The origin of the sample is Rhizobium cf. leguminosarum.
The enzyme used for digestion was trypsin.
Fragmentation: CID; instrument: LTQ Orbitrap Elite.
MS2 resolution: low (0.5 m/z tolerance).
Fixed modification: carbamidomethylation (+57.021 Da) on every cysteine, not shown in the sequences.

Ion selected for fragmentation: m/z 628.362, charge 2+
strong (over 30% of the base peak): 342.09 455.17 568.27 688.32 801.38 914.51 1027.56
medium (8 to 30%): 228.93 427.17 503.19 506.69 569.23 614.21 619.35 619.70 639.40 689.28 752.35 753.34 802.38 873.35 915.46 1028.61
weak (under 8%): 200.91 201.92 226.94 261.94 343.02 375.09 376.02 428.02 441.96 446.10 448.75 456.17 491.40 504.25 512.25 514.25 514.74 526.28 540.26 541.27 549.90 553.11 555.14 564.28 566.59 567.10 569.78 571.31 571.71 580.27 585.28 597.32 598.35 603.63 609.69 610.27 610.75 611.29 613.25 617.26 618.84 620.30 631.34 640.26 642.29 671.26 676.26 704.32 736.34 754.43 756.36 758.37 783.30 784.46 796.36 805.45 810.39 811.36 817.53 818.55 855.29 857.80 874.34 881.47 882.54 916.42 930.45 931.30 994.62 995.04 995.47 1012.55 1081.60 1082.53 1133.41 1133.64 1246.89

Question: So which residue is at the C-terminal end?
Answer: Arginine, written R.

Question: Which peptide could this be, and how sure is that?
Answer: PMIIIGQGALSR (very strong)

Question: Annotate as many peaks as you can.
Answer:
261.94 → y2
375.09 → y3
446.10 → y4
503.19 → y5
631.34 → y6
688.32 → y7
801.38 → y8
914.51 → y9
1027.56 → y10
514.25 → y10^2
228.93 → b2
342.09 → b3
455.17 → b4
568.27 → b5
753.34 → b7
810.39 → b8
881.47 → b9
994.62 → b10
1081.60 → b11
613.25 → y6-H2O
614.21 → y6-NH3
671.26 → y7-NH3
783.30 → y8-H2O
427.17 → a4
540.26 → a5
597.32 → a6
619.35 → precursor-H2O^2
376.02 → y3 iso1
456.17 → b4 iso1
504.25 → y5 iso1
569.23 → b5 iso1
689.28 → y7 iso1
754.43 → b7 iso1
802.38 → y8 iso1
882.54 → b9 iso1
915.46 → y9 iso1
1028.61 → y10 iso1

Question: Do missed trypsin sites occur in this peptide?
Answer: No site was missed.

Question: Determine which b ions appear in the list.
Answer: b2, b3, b4, b5, b7, b8, b9, b10 and b11.